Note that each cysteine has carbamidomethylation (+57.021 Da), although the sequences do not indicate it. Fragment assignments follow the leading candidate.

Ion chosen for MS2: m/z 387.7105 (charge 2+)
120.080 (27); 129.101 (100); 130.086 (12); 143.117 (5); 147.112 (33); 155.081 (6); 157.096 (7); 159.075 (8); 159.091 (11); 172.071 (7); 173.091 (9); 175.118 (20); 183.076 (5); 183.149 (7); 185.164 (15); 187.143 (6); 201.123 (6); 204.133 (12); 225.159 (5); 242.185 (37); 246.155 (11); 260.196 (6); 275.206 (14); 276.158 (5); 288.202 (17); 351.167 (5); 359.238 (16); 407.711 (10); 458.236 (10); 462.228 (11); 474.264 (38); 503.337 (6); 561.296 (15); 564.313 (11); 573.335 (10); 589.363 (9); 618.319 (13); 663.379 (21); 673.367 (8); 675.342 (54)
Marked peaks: {"129.10": "a2", "130.09": "y1-NH3", "147.11": "y1", "157.10": "b2", "159.09": "immonium W", "276.16": "y2", "462.23": "y3", "561.30": "y4", "618.32": "y5", "675.34": "y6"}
Assignment: VGGVWEK [0.99]
Formula: C36H55N9O10; Error: -1.0 ppm; Share of listed intensity explained: 42%; Protein match: Egg-laying defective protein 27 (egl-27, Q09228); Observed mass: 773.406 Da

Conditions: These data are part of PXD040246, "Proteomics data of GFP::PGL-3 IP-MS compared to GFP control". This sample is of Caenorhabditis elegans origin. The sample: material: embryos; treatment: heat stress (26 °C); extract: GFP-Trap immunoprecipitation. Proteolysis was carried out with trypsin. Data were collected with HCD fragmentation on Orbitrap Exploris 480.